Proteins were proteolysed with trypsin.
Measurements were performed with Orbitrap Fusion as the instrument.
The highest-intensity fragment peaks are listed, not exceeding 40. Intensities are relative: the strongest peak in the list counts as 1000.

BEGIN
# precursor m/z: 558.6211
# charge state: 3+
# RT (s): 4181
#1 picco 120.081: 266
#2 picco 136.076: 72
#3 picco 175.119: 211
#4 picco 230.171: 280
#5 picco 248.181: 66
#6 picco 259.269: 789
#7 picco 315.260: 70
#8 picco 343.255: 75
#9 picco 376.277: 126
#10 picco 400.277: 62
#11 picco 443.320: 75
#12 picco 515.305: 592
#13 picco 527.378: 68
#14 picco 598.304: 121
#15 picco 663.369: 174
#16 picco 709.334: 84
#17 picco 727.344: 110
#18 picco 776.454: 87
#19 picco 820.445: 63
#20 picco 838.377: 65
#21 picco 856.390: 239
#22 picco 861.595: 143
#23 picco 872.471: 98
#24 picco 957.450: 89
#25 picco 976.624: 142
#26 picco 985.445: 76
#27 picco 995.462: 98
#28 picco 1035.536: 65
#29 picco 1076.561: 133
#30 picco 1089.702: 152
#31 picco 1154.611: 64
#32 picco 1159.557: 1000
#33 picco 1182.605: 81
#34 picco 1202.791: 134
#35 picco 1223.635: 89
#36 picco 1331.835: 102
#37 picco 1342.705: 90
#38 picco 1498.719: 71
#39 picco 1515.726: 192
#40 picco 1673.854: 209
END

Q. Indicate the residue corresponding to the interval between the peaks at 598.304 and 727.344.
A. Difference 129.040, in line with glutamate (E) (residue mass 129.043).

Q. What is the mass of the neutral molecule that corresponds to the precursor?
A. 1672.841 Da, calculated as (m/z − 1.00728) × 3.

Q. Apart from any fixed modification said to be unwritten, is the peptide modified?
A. Yes. Modification entry: a TMT 6/10/11-plex tag on the N-terminus.

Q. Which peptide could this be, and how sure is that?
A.
  [TMT6plex]-LGDFREEFFER: confident, 99%

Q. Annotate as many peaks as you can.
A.
120.081	imm(F)
175.119	y1
230.171	intact tag
315.260	a1
343.255	b1
400.277	b2
515.305	b3
598.304	y4
709.334	y5-H2O
727.344	y5
838.377	y6-H2O
856.390	y6
995.462	y7-NH3
1076.561	b7
1159.557	y8
1223.635	b8
1673.854	parent

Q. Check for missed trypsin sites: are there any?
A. 1 altogether: after R5.

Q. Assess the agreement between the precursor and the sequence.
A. Calculated m/z: 558.6210; error: +0.2 ppm.

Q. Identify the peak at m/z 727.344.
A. For m/z 727.344, the assignment is y5: the last 5 residues (EFFER), charge 1+.